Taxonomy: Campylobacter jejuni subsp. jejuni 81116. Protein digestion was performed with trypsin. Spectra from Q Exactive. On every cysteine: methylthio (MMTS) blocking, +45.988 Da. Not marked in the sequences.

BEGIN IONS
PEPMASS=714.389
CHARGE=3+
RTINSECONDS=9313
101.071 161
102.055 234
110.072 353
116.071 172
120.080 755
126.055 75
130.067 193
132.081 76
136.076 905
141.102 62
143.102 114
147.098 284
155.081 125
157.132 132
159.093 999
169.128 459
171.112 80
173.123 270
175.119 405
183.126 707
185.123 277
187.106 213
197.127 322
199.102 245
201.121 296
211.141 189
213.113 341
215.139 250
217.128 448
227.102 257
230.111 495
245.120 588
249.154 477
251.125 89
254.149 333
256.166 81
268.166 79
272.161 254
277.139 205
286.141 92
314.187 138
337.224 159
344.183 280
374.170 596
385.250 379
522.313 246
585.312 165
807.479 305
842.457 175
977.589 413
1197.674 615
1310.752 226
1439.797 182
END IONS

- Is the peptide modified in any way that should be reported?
  No reportable modification.

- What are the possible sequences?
  ISAWPFEIGYGITLAHPLR
Assignment confidence: high, 99%

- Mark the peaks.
  102.055 -> E immonium | 110.072 -> H immonium | 120.080 -> F immonium | 136.076 -> Y immonium | 159.093 -> W immonium | 171.112 -> IG internal | 175.119 -> y1 | 197.127 -> IT-H2O internal | 201.121 -> b2 | 211.141 -> PL internal | 215.139 -> IT internal | 254.149 -> b3-H2O | 272.161 -> b3 | 374.170 -> PFE internal | 385.250 -> y3 | 522.313 -> y4 | 807.479 -> y7 | 842.457 -> y15^2 | 977.589 -> y9 | 1197.674 -> y11 | 1310.752 -> y12 | 1439.797 -> y13

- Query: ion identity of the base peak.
  m/z 159.093, ion W immonium, the immonium ion of tryptophan.

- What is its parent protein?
  DNA-directed RNA polymerase subunit alpha (rpoA, A8FNQ7), residues 26 to 44.

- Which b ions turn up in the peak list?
  b2 and b3.

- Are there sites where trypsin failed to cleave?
  No, none.